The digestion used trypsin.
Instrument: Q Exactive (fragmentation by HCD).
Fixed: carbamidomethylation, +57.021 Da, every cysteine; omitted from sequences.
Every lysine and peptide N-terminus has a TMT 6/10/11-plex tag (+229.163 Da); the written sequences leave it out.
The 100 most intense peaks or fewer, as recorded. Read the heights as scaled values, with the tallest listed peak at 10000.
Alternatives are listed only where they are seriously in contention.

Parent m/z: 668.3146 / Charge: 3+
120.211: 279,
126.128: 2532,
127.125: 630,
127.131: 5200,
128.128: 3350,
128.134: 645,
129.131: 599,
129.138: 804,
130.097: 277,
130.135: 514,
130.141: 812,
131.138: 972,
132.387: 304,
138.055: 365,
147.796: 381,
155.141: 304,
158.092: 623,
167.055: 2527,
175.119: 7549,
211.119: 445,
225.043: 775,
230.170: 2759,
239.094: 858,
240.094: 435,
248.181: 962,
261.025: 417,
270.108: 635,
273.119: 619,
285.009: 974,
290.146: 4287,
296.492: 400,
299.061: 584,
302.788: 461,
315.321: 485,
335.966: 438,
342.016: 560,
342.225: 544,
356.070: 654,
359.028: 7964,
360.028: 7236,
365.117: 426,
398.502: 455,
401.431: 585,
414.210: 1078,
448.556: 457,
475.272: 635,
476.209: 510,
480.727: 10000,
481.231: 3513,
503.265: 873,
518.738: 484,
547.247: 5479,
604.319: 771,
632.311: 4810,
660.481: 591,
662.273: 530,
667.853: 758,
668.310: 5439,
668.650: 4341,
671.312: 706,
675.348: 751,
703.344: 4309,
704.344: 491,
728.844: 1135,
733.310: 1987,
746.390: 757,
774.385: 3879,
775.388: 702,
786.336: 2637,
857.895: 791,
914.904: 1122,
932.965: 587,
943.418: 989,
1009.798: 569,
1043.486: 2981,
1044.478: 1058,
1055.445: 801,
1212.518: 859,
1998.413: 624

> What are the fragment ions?
  126.128 reporter
  127.125 reporter
  127.131 reporter
  128.128 reporter
  128.134 reporter
  129.131 reporter
  129.138 reporter
  130.135 reporter
  130.141 reporter
  131.138 reporter
  158.092 y1-NH3
  175.119 y1
  230.170 whole tag
  270.108 int(PGD)
  273.119 y2-NH3
  290.146 y2
  414.210 int(DARA)
  475.272 a3
  476.209 y4
  480.727 y9++
  481.231 y9++ M+1
  503.265 b3
  547.247 y5
  632.311 b4
  662.273 y6
  668.310 precursor+++
  668.650 precursor+++ M+1
  675.348 a5
  703.344 b5
  704.344 b5 M+1
  728.844 b13++
  733.310 y7
  746.390 a6
  774.385 b6
  775.388 b6 M+1
  914.904 b17++
  943.418 y9-NH3
  1043.486 b9
  1212.518 y12-NH3

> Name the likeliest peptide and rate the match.
GSEEAAPGDARADAGEDR
Chance of being right: 99%

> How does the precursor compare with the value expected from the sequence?
The expected m/z is 668.3136, making the error +1.4 ppm.

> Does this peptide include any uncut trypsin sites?
Yes: after R11 (1 in all).

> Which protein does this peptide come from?
Chloride intracellular channel protein 6 (CLIC6, Q96NY7), residues 341 to 358.